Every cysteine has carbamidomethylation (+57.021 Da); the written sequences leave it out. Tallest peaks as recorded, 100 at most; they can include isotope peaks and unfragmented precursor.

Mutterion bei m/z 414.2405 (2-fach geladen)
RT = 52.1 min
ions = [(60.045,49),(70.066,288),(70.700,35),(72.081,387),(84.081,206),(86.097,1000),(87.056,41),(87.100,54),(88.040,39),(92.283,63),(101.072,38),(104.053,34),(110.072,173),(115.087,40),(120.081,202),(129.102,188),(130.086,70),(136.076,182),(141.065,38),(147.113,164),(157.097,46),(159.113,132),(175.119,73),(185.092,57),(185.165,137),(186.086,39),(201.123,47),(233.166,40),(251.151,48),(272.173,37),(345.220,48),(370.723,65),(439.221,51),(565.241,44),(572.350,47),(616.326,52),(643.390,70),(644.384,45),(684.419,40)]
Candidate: SPAQVLGR
Est. probability: 98%
Runners-up: none in contention
Formula: C35H62N12O11 | Monoisotopic mass: 826.4661 Da | Share of listed intensity explained: 50% | Precursor neutral mass: 826.466 Da | Stretches of unproven order: Q4-V5, L6-G7
Peak labels: 175.119 y1, 345.220 y3, 572.350 y5, 643.390 y6, 370.723 y7 2+, 185.092 b2, 60.045 a1, 157.097 a2, 70.066 imm. P, 72.081 imm. V, 86.097 imm. L/I, 101.072 imm. Q, 87.100 imm. L/I isotope

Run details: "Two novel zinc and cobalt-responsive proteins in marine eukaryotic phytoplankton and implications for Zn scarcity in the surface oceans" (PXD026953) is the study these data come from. Conditions of this sample: organism: Thalassiosira pseudonana; strain: CCMP1335; material: whole cells; treatment: zinc added (no cobalt); time: log phase; medium: EDTA-buffered trace metal seawater medium. The protease used was trypsin. Measurements were performed with Q Exactive as the instrument.